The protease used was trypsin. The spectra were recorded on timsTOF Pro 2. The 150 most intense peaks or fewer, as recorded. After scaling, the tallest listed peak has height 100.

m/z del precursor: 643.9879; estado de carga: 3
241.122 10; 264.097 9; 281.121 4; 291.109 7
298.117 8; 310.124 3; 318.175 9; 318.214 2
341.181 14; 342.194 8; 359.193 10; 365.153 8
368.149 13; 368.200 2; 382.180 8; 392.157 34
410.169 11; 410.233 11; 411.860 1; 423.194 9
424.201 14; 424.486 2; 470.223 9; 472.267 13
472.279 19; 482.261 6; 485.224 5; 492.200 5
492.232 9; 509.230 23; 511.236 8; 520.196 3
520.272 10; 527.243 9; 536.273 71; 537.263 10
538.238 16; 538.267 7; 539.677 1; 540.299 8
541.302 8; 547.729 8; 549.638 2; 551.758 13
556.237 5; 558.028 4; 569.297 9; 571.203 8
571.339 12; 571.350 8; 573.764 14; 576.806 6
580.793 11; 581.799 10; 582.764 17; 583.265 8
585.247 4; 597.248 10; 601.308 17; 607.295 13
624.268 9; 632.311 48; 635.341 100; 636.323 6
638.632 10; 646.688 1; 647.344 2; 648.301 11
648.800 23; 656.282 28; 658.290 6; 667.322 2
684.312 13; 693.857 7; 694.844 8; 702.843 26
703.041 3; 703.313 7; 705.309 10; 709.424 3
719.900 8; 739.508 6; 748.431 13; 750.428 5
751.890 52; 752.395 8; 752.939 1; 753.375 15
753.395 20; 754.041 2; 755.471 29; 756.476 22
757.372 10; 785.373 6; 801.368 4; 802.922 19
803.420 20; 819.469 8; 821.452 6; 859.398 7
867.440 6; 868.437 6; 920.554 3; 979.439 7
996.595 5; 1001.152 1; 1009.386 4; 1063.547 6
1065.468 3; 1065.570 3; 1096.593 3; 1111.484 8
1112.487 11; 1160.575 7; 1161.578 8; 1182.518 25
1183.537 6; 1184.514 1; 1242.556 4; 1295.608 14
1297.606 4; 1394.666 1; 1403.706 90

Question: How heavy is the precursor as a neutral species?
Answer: The neutral mass is 1928.942 Da, from (m/z − 1.00728) × 3.

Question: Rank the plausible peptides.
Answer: [-17.0265]-QNTTVDKPEDAIVIEM[+15.9949]K
P(correct): 99%

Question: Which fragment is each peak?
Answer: 318.175 -> y5^2; 341.181 -> internal-DKP; 359.193 -> y3-64; 410.169 -> b4-18; 410.233 -> y7^2; 423.194 -> y3; 470.223 -> internal-DKPE; 509.230 -> b5-18; 527.243 -> b5; 536.273 -> y4; 547.729 -> b10-17^2; 556.237 -> b10^2; 571.339 -> y5-64; 580.793 -> y10^2; 582.764 -> b11-18^2; 583.265 -> b11-18^2 isotope; 624.268 -> b6-18; 635.341 -> y5; 636.323 -> y11-17^2; 648.301 -> b12^2; 693.857 -> y12-17^2; 748.431 -> y6; 751.890 -> y13^2; 752.395 -> y13^2 isotope; 819.469 -> y7; 979.439 -> b9-17; 1063.547 -> y9; 1111.484 -> b10; 1112.487 -> b10 isotope; 1160.575 -> y10; 1161.578 -> y10 isotope; 1182.518 -> b11; 1295.608 -> b12; 1394.666 -> b13; 1403.706 -> y12

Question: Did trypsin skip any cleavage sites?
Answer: Zero missed sites.

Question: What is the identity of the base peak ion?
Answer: The peak at m/z 635.341 is the ion y5, which here means the last 5 residues (VIEMK), charge 1+.